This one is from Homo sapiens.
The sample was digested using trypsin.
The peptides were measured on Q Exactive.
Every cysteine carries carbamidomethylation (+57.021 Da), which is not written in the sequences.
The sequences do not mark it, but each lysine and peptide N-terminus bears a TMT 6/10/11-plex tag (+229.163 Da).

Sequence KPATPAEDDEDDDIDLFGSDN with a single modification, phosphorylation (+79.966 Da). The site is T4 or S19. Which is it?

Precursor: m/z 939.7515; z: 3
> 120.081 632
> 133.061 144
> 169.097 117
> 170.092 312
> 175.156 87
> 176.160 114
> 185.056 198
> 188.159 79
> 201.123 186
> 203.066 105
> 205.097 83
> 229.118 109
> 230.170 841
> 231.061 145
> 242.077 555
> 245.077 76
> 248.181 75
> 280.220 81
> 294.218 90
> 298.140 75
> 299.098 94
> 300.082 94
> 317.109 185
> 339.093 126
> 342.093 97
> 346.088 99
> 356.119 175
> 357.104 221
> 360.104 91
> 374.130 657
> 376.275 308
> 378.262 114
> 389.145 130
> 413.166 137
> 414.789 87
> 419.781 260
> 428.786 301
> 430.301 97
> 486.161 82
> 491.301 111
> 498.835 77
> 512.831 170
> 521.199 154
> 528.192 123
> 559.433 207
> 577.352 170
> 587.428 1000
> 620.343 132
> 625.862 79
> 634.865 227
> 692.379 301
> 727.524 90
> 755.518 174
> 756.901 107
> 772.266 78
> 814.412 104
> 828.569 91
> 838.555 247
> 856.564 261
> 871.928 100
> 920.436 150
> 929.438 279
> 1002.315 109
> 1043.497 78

Result: site S19, KPATPAEDDEDDDIDLFGS[+79.9663]DN. Fits S19, not T4: b4++ at 428.786, b9++ at 692.379 and b13++ at 929.438.

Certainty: 99%
Ion assignments: 587.428 [b1], 230.170 [whole tag], 374.130 [y4-H3PO4], 120.081 [F immonium], 428.786 [b4++], 692.379 [b9++], 929.438 [b13++], 856.564 [b4], 419.781 [b4-H2O++], 838.555 [b4-H2O], 634.865 [b8++], 559.433 [a1], 201.123 [int. DI-CO], 317.109 [y3-H3PO4], 755.518 [b3], 512.831 [b6++], 577.352 [b7++], 521.199 [y5-H3PO4], 920.436 [b13-H2O++], 231.061 [y2-NH3], 133.061 [y1], 413.166 [int. PAED], 528.192 [int. PAEDD], 169.097 [int. PA], 378.262 [b3++], 229.118 [int. DI], 756.901 [b10++], 814.412 [b11++], 871.928 [b12++], 346.088 [int. DDD], 342.093 [int. EDD-H2O], 360.104 [int. EDD], 828.569 [a4], 727.524 [a3], 294.218 [b1++], 205.097 [int. FG], 625.862 [b8-H2O++], 1043.497 [b15++], 245.077 [int. ED], 298.140 [int. PAE]